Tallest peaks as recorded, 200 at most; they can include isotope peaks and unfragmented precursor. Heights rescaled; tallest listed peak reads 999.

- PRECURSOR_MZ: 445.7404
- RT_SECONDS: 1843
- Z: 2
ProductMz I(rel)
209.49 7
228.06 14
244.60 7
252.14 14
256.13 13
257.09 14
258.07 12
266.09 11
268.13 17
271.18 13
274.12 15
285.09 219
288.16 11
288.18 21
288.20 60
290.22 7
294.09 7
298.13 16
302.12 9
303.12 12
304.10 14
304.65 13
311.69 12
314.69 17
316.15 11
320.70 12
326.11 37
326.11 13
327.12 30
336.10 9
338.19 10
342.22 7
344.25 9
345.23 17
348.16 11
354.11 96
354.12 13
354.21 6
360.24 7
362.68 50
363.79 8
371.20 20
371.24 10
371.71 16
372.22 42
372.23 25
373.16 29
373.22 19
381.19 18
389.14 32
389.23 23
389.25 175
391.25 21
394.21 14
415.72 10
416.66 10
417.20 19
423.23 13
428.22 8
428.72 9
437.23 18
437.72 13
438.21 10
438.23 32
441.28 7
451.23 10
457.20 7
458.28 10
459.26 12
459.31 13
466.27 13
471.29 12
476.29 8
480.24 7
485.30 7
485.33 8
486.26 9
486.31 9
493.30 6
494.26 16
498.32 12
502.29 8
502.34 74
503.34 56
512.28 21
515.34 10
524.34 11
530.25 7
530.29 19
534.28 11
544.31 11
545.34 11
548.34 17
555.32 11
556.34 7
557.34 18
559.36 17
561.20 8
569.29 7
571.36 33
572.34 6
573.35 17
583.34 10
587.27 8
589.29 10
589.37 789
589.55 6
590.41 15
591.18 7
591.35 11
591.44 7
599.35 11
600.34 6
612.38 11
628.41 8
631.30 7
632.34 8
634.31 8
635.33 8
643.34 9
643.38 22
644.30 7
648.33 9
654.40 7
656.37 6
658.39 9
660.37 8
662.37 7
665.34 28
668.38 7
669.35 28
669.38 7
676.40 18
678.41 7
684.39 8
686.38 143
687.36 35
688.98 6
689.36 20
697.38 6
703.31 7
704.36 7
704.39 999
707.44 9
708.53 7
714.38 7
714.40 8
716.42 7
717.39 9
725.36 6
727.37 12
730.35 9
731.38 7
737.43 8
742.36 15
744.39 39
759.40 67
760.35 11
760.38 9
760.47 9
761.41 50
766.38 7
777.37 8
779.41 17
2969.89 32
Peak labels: y2 288.20; y3 389.25; y4 502.34; y5 589.37; y6 704.39; b3 389.14; y2-NH3 271.18; y3-H2O 371.24; y3-NH3 372.22; y4-NH3 485.30; y5-H2O 571.36; y5-NH3 572.34; y6-H2O 686.38; y6-NH3 687.36; a2 274.12; parent-NH3++ 437.23; int. DSIT 417.20; y3-NH3 isotope 373.22
Proposed peptide: WDSITLR [0.99]
PTMs: none
Monoisotopic mass: 889.4658 Da
Precursor error: +0.5 ppm
Share of listed intensity explained: 53%
Bond coverage: 5 of 6
Organism: Brucella abortus
Residues the ladder does not order: L6-R7

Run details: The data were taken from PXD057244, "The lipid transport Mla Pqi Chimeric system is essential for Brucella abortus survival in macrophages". The sample analysed here came from Brucella abortus. Experimental condition: material: cell lysate; extract: Strep-tag affinity pull-down of MpcA (MagStrep XT beads). The digesting enzyme was trypsin. Note that the instrument was timsTOF Pro.